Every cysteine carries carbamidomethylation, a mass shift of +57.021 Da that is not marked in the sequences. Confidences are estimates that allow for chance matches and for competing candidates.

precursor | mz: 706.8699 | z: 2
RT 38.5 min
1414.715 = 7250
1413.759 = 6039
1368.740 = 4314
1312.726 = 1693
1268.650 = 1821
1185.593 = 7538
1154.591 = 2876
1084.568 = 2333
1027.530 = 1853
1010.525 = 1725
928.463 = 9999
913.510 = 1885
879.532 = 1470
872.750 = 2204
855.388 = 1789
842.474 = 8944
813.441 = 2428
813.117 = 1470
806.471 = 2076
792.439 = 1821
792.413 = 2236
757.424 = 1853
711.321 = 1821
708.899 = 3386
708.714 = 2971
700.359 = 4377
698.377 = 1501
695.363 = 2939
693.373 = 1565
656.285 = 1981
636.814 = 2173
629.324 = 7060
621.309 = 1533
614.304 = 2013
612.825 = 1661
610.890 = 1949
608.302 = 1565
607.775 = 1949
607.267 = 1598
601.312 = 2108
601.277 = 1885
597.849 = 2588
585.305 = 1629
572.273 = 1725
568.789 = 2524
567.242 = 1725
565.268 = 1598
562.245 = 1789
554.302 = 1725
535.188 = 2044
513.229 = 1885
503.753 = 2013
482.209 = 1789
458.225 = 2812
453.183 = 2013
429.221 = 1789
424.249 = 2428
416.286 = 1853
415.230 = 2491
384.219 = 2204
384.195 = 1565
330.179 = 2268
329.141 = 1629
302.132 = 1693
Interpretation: NLTGVDLAPEIDR
Posterior probability: 0.99
Precursor error: -3.9 ppm
Backbone bonds with an ion: 8 of 12
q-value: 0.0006
Source protein: PDZ domain trypsin-like serine protease (CCNA_03396, A0A0H3CET4)
Neutral mass: 1411.725 Da
Order not shown by the fragments: N1-L2, P9-E10, I11-R13
Annotation: y5 629.324 | b7-H2O 695.363 | y6 700.359 | y7 813.441 | y8 928.463 | b10 1010.525 | y9 1027.530 | y10 1084.568 | y11 1185.593

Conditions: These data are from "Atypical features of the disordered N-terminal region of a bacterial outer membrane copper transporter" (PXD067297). The biological source of the sample is Caulobacter vibrioides NA1000. The sample: strain: NA1000; medium: PYE. The peptides come from proteins digested with trypsin. Acquired on timsTOF Pro.